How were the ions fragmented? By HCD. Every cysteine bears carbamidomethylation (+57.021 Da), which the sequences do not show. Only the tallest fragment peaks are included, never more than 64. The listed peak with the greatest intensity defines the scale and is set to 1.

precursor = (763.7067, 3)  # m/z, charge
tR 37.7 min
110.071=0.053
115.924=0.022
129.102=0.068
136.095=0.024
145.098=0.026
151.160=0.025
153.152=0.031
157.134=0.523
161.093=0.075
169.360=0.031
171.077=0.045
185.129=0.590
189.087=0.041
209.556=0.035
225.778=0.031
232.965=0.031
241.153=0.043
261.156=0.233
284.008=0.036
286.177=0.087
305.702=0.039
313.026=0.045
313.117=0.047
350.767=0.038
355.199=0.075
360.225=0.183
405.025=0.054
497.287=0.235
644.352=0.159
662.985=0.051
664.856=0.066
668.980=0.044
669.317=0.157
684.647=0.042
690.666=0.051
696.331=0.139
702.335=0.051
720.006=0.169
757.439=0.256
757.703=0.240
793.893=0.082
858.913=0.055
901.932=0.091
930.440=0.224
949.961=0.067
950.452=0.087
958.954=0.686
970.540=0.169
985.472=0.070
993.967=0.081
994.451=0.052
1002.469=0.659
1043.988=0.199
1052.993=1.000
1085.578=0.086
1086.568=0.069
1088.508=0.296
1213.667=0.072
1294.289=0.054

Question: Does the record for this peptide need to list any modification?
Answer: No, nothing to report.

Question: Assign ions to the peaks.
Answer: Imm-H = 110.071, y1-H2O = 129.102, a2 = 157.134, internal TS-CO = 161.093, internal TS-H2O = 171.077, b2 = 185.129, internal TS = 189.087, y2 = 261.156, b3 = 286.177, b4-H2O = 355.199, y3 = 360.225, y4 = 497.287, y5 = 644.352, y12^2+ = 664.856, y20^3+ = 702.335, y6 = 757.439, precursor-H2O^3+ = 757.703, y14^2+ = 793.893, y16^2+ = 901.932, y17^2+ = 930.440, y18-NH3^2+ = 950.452, y18^2+ = 958.954, y9 = 970.540, y19-NH3^2+ = 993.967, y19^2+ = 1002.469, y20-H2O^2+ = 1043.988, y20^2+ = 1052.993, y10 = 1085.578, y21^2+ = 1088.508, y11 = 1213.667

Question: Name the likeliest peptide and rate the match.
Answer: LATSGGSEEEDKDGGVLFHVNK
Confidence: 99%